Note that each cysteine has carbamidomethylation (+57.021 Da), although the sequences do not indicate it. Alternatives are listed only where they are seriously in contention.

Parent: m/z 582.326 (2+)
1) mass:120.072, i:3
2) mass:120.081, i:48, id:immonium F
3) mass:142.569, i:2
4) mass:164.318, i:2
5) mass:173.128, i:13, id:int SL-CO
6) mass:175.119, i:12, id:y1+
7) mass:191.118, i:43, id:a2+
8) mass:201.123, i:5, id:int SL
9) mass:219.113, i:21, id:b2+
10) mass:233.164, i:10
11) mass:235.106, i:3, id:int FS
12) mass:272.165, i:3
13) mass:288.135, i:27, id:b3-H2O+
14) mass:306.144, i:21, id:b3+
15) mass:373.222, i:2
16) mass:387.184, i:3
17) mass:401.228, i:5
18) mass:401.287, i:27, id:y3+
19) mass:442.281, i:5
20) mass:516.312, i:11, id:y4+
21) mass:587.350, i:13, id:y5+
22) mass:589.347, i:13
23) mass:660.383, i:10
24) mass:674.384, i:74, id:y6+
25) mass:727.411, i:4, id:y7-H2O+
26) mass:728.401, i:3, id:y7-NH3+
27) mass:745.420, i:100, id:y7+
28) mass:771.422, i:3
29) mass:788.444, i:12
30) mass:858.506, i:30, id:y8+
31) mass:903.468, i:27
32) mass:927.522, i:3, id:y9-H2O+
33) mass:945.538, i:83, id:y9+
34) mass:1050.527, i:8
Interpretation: AFSLASADLLR
Certainty: confident, 99%
PTMs: none
Matched intensity: 83%
Backbone bonds with an ion: 8 of 10
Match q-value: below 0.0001
Protein match: Protein Daple (CCDC88C, Q9P219)
Taxon: Homo sapiens
Measured neutral mass: 1162.637 Da
Further peaks fit a co-eluting peptide: LFDQAFGLPR, 2+, precursor 582.31. Ions: y5+ 589.347, y6+ 660.383, y7+ 788.444, y8+ 903.468

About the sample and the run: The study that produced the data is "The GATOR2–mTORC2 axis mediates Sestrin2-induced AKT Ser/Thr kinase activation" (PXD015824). This one is from Homo sapiens. The sample: strain: HepG2; material: cell lysate; extract: anti-Flag pull-down; time: 24 h after adenovirus. Proteins were subjected to digestion with trypsin. The measurements used Orbitrap Fusion as the mass spectrometer and HCD for fragmentation.